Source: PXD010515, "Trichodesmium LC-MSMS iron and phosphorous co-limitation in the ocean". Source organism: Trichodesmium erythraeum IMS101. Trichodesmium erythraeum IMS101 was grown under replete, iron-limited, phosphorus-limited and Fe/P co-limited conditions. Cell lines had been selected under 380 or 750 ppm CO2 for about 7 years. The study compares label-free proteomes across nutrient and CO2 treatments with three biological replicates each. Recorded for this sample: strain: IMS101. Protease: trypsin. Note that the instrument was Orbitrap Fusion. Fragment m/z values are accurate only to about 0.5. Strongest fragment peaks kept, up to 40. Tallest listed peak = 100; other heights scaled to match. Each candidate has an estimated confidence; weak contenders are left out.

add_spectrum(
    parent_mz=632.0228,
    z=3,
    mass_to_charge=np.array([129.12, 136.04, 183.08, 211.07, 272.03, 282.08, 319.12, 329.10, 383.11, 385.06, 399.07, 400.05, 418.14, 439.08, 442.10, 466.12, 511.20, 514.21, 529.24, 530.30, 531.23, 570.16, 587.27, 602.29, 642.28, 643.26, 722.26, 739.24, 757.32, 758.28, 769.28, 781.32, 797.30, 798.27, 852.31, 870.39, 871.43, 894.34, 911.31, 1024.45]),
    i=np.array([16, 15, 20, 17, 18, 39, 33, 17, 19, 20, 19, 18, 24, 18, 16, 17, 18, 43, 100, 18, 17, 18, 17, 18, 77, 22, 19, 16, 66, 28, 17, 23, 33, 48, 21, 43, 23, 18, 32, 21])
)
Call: [Gln->pyro-Glu]-QLTTGVTPETKVALIDPK, probability 0.60
Observed mass: 1893.047 Da
Peak identities: b8 (781.32) | b11^2 (570.16) | b5-H2O (466.12) | y9^3 or y6^2 (329.10) | y1-H2O (129.12)